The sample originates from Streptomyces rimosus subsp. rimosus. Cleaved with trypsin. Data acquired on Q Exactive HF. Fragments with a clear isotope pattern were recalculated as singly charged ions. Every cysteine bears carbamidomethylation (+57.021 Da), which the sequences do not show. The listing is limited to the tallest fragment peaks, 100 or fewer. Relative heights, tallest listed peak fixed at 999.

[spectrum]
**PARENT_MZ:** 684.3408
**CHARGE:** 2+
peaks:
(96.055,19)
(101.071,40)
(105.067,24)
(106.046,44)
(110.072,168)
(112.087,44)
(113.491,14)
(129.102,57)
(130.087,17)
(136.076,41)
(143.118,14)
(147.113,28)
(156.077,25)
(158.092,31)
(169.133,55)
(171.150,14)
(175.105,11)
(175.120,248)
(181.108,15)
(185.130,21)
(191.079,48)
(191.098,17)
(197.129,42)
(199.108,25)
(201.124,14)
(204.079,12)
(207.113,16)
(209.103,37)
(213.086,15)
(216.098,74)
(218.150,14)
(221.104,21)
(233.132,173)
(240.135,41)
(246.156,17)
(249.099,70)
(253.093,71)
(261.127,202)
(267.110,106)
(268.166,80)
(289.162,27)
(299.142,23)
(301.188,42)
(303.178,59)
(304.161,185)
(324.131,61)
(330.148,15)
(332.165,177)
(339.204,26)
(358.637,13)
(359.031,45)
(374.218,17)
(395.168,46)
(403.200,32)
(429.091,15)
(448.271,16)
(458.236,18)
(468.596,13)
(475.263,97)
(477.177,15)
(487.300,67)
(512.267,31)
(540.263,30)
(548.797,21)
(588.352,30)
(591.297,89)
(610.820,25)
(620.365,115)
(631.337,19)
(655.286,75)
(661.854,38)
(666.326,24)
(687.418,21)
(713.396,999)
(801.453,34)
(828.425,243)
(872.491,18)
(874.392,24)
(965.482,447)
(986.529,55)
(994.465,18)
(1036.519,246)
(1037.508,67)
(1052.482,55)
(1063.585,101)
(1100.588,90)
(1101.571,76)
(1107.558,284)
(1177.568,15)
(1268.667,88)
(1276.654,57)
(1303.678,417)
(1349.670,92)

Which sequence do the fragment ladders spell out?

Given a precursor m/z of 684.3408 and a charge of 2+, the neutral mass equals 1366.667 Da.

y series from the C-terminal end, starting value H2O + H+ (19.018):
y1 175.120: +156.102 = R
y2 246.156: +71.036 = A
y3 374.218: +128.062 = Q
y4 487.300: +113.082 = L/I
y6 713.396: +226.096 = possibly E + P (order not shown)
y7 828.425: +115.029 = D
y8 965.482: +137.057 = H
y9 1036.519: +71.037 = A
y10 1107.558: +71.039 = A
Going from the last y ion to the whole peptide (MH+): 260.12 = possibly L/I + M(+15.99), or P + Y (order not shown)

b series (read from the N-terminus; start 1.007, a proton):
b2 261.127: +260.120 = possibly L/I + M(+15.99), or P + Y (order not shown)
b3 332.165: +71.038 = A
b4 403.200: +71.035 = A
b5 540.263: +137.063 = H
b6 655.286: +115.023 = D
b? 994.465: +339.179 = residues left unassigned
Subtract the last b ion from the whole peptide (MH+, less water): 355.20 = residues left unassigned

That gives [gap 260.120]AAHD[gap 226.096]LQAR; these steps do not settle the rest. L = Leu or Ile.

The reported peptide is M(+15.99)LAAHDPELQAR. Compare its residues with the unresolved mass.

260.120 Da is M(+15.99)L, whose residues add up to 260.119.
226.096 Da is PE, whose residues add up to 226.095.
Whole peptide: calculated 1366.666 Da, measured 1366.667.

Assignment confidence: 0.99
Peak assignments:
101.071 → imm. Q
110.072 → imm. H
112.087 → imm. R-NH3
158.092 → y_1-NH3
175.120 → y_1
181.108 → int AH-CO
185.130 → int LA
197.129 → b_2-CH4SO
209.103 → int AH
213.086 → int DP
233.132 → a_2
246.156 → y_2
253.093 → int HD
261.127 → b_2
268.166 → b_3-CH4SO
324.131 → int AHD
332.165 → b_3
339.204 → b_4-CH4SO
374.218 → y_3
395.168 → int AAHD
403.200 → b_4
487.300 → y_4
512.267 → a_5
540.263 → b_5
610.820 → y_11²⁺
655.286 → b_6
713.396 → y_6
828.425 → y_7
965.482 → y_8
994.465 → b_9
1036.519 → y_9
1107.558 → y_10